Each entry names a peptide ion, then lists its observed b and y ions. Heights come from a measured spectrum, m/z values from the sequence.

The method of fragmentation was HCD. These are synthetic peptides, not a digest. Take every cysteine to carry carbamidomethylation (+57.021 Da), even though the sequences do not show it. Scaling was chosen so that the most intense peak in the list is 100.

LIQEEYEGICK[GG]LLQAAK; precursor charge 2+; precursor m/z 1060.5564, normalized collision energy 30
147.11 14 y(1)
218.15 24 y(2)
227.18 27 b(2)
289.19 45 y(3)
355.23 38 b(3)
417.25 45 y(4)
484.28 31 b(4)
530.33 52 y(5)
613.32 31 b(5)
643.41 28 y(6)
754.40 6 y(12)^2+
776.38 14 b(6)
818.92 5 y(13)^2+
883.44 6 y(14)^2+
885.55 21 y(7)
905.43 13 b(7)
947.47 23 y(15)^2+
962.45 13 b(8)
1004.01 21 y(16)^2+
1045.58 78 y(8)
1075.53 10 b(9)
1158.67 18 y(9)
1215.69 100 y(10)
1344.73 54 y(11)
1507.79 49 y(12)
1636.84 20 y(13)
1765.88 16 y(14)

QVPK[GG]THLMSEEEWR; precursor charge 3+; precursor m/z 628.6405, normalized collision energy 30
175.12 3 y(1)
228.13 9 b(2)
361.20 10 y(2)
490.24 3 y(3)
540.24 1 y(8)^2+
608.77 2 y(9)^2+
619.28 6 y(4)
659.30 3 y(10)^2+
748.33 4 y(5)
780.37 8 y(11)^2+
828.89 100 y(12)^2+
835.36 23 y(6)
878.43 2 y(13)^2+
966.40 21 y(7)
1079.48 7 y(8)
1216.54 3 y(9)
1317.59 5 y(10)

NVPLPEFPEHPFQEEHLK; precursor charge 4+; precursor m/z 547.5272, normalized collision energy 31
147.11 10 y(1)
214.12 33 b(2)
260.20 12 y(2)
311.17 2 b(3)
397.26 10 y(3)
424.26 2 b(4)
464.23 8 y(11)^3+
513.25 1 y(12)^3+
514.26 32 y(8)^2+
526.30 7 y(4)
582.79 16 y(9)^2+
588.62 93 y(14)^3+
626.31 2 y(15)^3+
647.31 4 y(10)^2+
650.35 5 b(6)
655.34 7 y(5)
695.84 66 y(11)^2+
769.38 63 y(12)^2+
783.40 10 y(6)
797.42 2 b(7)
833.90 18 y(13)^2+
882.42 100 y(14)^2+
930.47 7 y(7)
938.97 2 y(15)^2+
1027.52 49 y(8)
1164.58 7 y(9)
1390.68 9 y(11)

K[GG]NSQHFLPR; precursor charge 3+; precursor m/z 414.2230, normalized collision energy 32
175.12 16 y(1)
272.17 49 y(2)
335.20 38 y(5)^2+
385.26 53 y(3)
399.22 3 y(6)^2+
442.74 31 y(7)^2+
499.76 56 y(8)^2+
532.32 100 y(4)
572.28 2 b(4)
669.38 45 y(5)
797.44 8 y(6)
884.47 16 y(7)
998.52 12 y(8)

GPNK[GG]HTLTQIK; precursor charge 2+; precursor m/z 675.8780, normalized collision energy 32
147.11 88 y(1)
155.08 23 b(2)
260.20 63 y(2)
388.26 18 y(3)
482.25 28 b(8)^2+
489.30 45 y(4)
511.26 27 b(4)
541.82 23 y(8)^2+
546.28 74 b(9)^2+
602.39 32 y(5)
647.37 52 y(10)^2+
648.32 53 b(5)
703.43 58 y(6)
749.37 18 b(6)
840.49 100 y(7)
862.45 28 b(7)
963.50 25 b(8)
1082.63 32 y(8)
1091.56 48 b(9)

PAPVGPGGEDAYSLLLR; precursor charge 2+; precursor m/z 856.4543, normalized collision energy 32
169.10 26 b(2)
175.12 8 y(1)
266.15 15 b(3)
288.20 4 y(2)
365.22 9 b(4)
401.29 5 y(3)
422.24 11 b(5)
514.37 3 y(4)
601.40 10 y(5)
645.84 35 y(12)^2+
674.35 56 y(13)^2+
723.88 7 y(14)^2+
764.47 10 y(6)
772.41 100 y(15)^2+
807.93 17 y(16)^2+
835.50 22 y(7)
950.53 18 y(8)
1079.57 8 y(9)
1136.59 12 y(10)
1193.62 18 y(11)
1290.67 52 y(12)
1347.69 72 y(13)
1446.76 11 y(14)
1543.81 8 y(15)

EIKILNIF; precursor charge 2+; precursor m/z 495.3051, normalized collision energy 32
166.09 100 y(1)
243.13 3 b(2)
279.17 12 y(2)
371.23 5 b(3)
484.31 13 b(4)
597.40 8 b(5)
711.44 29 b(6)
747.48 6 y(6)
824.52 6 b(7)

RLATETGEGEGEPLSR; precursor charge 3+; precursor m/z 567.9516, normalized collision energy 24
175.12 1 y(1)
236.65 30 y(4)^2+
262.15 6 y(2)
270.19 1 b(2)
336.69 1 b(6)^2+
341.23 5 b(3)
375.24 3 y(3)
422.71 9 y(8)^2+
429.72 10 b(8)^2+
442.28 6 b(4)
458.23 12 b(9)^2+
472.29 100 y(4)
487.23 3 y(9)^2+
515.74 3 y(10)^2+
522.75 13 b(10)^2+
551.26 9 b(11)^2+
566.27 4 y(11)^2+
571.32 22 b(5)
601.33 12 y(5)
615.78 10 b(12)^2+
658.35 94 y(6)
672.37 28 b(6)
729.39 27 b(7)
787.39 15 y(7)
844.42 38 y(8)
858.43 50 b(8)
915.45 24 b(9)
973.46 3 y(9)
1030.48 2 y(10)
1044.50 13 b(10)
1101.52 7 b(11)
1230.56 8 b(12)

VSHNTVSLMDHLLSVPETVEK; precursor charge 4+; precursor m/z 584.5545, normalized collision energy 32
147.11 17 y(1)
187.11 2 b(2)
276.16 13 y(2)
324.17 9 b(3)
351.69 93 y(6)^2+
375.22 8 y(3)
438.21 9 b(4)
476.27 29 y(4)
539.26 24 b(5)
605.31 21 y(5)
611.29 33 b(11)^2+
626.35 4 y(11)^2+
638.33 8 b(6)
654.33 10 b(18)^3+
667.83 27 b(12)^2+
702.37 100 y(6)
724.37 22 b(13)^2+
725.36 13 b(7)
767.89 23 b(14)^2+
849.44 17 y(15)^2+
888.47 11 y(8)
1001.55 12 y(9)
1084.51 9 b(10)

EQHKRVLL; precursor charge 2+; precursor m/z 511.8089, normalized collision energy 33
132.10 9 y(1)
245.19 11 y(2)
258.11 11 b(2)
340.19 8 b(5)^2+
383.26 96 y(6)^2+
389.72 9 b(6)^2+
395.17 14 b(3)
446.26 63 b(7)^2+
447.29 9 y(7)^2+
500.36 47 y(4)
628.45 85 y(5)
679.36 5 b(5)
765.51 100 y(6)
778.43 4 b(6)
891.52 4 b(7)

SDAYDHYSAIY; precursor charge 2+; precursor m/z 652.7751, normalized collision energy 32
182.08 100 y(1)
203.07 18 b(2)
274.10 6 b(3)
295.17 12 y(2)
552.19 2 b(5)
689.25 29 b(6)
852.32 32 b(7)
939.35 34 b(8)
1010.39 85 b(9)
1031.45 1 y(8)
1102.48 1 y(9)
1123.47 18 b(10)

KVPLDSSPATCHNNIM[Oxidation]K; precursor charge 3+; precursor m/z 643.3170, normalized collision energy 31
147.11 4 y(1)
228.17 17 b(2)
294.15 10 y(2)
386.69 2 y(6)^2+
407.23 2 y(3)
466.71 1 y(7)^2+
517.23 2 y(8)^2+
521.28 3 y(4)
601.28 16 y(10)^2+
635.32 5 y(5)
644.79 5 y(11)^2+
688.31 13 y(12)^2+
727.40 2 b(7)
745.82 36 y(13)^2+
761.36 4 b(14)^2+
772.38 6 y(6)
802.36 18 y(14)^2+
817.90 2 b(15)^2+
850.89 100 y(15)^2+
891.42 2 b(16)^2+
895.49 1 b(9)
900.42 5 y(16)^2+
932.41 4 y(7)
1033.46 4 y(8)
1104.49 2 y(9)
1201.55 14 y(10)
1288.58 2 y(11)
1375.61 2 y(12)
1490.64 1 y(13)

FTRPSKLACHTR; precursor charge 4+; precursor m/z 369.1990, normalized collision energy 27
175.12 3 y(1)
207.12 2 y(3)^2+
276.17 8 y(2)
287.13 5 y(4)^2+
322.65 9 y(5)^2+
357.19 1 y(9)^3+
379.19 9 y(6)^2+
405.22 3 b(3)
409.22 13 y(10)^3+
413.23 12 y(3)
442.91 100 y(11)^3+
443.24 67 y(7)^2+
486.76 2 y(8)^2+
535.28 6 y(9)^2+
573.26 12 y(4)
589.31 1 b(5)
644.29 16 y(5)
717.40 2 b(6)
757.38 4 y(6)

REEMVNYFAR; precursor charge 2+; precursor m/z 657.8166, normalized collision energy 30
175.12 100 y(1)
246.16 6 y(2)
286.15 16 b(2)
380.18 4 b(6)^2+
415.19 30 b(3)
461.71 13 b(7)^2+
546.23 13 b(4)
556.29 4 y(4)
645.30 21 b(5)
670.33 14 y(5)
759.35 61 b(6)
769.40 17 y(6)
900.44 41 y(7)
922.41 63 b(7)
1029.48 37 y(8)
1069.48 37 b(8)
1140.51 56 b(9)
1158.52 59 y(9)